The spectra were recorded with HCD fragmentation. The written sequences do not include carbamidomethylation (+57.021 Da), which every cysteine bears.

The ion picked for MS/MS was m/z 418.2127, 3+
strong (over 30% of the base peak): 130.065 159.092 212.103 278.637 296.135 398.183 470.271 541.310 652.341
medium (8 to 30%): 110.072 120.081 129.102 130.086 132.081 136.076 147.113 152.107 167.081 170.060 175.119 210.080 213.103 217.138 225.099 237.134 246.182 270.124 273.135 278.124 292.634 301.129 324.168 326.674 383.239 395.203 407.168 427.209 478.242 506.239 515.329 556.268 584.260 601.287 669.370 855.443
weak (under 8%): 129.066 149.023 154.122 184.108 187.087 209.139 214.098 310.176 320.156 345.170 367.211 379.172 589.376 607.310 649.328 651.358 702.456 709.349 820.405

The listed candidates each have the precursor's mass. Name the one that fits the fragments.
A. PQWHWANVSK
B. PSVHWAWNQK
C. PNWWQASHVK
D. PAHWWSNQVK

Answer: C

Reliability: very high
Fragment ions: 212.103 b2+ | 541.310 y5+ | 652.341 y6-NH3+ | 398.183 b3+ | 159.092 Imm-W | 470.271 y4+ | 296.135 internal ASH | 273.135 internal NW-CO | 225.099 internal SH | 147.113 y1+ | 324.168 internal SHV | 669.370 y6+ | 110.072 Imm-H | 395.203 internal ASHV | 584.260 b4+ | 383.239 y3+ | 130.086 y1-NH3+ | 237.134 internal HV | 129.102 y1-H2O+ | 246.182 y2+ | 855.443 y7+ | 556.268 a4+ | 326.674 y6-NH3++ | 301.129 internal NW | 278.124 internal ASH-H2O | 209.139 internal HV-CO | 184.108 a2+ | 651.358 y6-H2O+